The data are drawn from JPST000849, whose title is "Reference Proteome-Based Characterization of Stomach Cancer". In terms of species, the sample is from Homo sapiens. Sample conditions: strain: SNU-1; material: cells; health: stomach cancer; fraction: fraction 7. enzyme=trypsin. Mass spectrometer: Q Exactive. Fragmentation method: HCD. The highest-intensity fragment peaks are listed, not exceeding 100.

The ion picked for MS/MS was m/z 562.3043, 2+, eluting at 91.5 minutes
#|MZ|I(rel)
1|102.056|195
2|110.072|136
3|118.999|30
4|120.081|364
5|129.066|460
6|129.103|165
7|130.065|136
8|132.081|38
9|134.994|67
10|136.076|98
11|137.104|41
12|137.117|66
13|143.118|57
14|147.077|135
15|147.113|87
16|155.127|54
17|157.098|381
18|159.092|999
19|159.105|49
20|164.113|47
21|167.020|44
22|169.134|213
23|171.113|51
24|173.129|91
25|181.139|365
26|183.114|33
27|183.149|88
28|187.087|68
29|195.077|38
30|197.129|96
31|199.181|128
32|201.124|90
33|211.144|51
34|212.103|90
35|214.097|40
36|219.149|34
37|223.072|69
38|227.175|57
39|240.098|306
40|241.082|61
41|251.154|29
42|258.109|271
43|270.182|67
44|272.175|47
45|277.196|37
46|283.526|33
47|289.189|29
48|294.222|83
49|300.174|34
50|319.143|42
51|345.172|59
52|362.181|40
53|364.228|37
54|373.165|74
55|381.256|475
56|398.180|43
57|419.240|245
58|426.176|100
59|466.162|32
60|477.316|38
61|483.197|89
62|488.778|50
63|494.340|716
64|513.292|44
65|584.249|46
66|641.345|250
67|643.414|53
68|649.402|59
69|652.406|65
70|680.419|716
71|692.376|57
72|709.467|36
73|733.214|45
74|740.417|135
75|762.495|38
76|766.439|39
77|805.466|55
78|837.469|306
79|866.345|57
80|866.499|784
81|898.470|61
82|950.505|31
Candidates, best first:
1) EQWWLSLR(+6) (confidence 99%)
Formula: C47[13C]6H76N14O13; Calculated monoisotopic mass: 1122.5918 Da; Matched intensity: 50%; Cleavages seen: 6 of 7; Protein match: ATP-dependent 6-phosphofructokinase, liver type (PFKL, P17858)
Labelled peaks: 102.056 a1; 159.092 W immonium; 164.113 y1-NH3; 173.129 internal LS-CO; 181.139 y1; 183.114 internal LS-H2O; 201.124 internal LS; 240.098 b2-H2O; 241.082 b2-NH3; 258.109 b2; 277.196 y2-NH3; 294.222 y2; 345.172 internal WW-CO; 364.228 y3-NH3; 373.165 internal WW; 381.256 y3; 426.176 b3-H2O; 477.316 y4-NH3; 488.778 y7-H2O++; 494.340 y4; 680.419 y5; 866.499 y6